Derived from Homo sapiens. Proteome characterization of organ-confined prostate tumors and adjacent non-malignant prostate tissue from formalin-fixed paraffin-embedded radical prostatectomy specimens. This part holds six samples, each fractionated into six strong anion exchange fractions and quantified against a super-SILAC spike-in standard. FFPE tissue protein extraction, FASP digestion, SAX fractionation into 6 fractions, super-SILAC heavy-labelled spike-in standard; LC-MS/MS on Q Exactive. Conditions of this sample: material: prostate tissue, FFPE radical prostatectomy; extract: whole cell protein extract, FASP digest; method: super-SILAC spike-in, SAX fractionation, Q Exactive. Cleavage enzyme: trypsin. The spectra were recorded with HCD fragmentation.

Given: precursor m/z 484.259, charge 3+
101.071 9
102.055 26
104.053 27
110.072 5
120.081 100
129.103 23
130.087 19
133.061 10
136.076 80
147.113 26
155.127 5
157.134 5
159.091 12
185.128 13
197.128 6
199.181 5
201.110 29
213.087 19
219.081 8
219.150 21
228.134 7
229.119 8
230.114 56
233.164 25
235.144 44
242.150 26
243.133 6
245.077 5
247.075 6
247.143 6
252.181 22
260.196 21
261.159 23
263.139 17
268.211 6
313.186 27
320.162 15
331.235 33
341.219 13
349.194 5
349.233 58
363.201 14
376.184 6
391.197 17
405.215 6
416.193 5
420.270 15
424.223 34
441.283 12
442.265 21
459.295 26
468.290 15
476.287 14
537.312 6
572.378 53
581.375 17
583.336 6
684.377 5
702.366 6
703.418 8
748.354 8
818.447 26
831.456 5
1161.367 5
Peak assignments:
147.113 y1+
260.196 y2+
331.235 y3+
459.295 y4+
572.378 y5+
703.418 y6+
818.447 y7+
263.139 b2+
320.162 b3+
391.197 b4+
748.354 b7+
129.103 y1-H2O+
130.087 y1-NH3+
441.283 y4-H2O+
442.265 y4-NH3+
235.144 a2+
363.201 a4+
228.134 int. VGA
242.150 int. GAL
313.186 int. LQA
341.219 int. VGAL
101.071 imm Q
102.055 imm E
104.053 imm M
136.076 imm Y
Candidates, best first:
1) YVGALEDMLQALK (high)
Modifications: none
Molecular formula: C65H107N15O20S
Theoretical neutral mass: 1449.7538 Da
Backbone bonds with an ion: 10 of 12
Neutral mass: 1449.755 Da
Residues whose order the peaks leave open: Y1-V2, L5-E6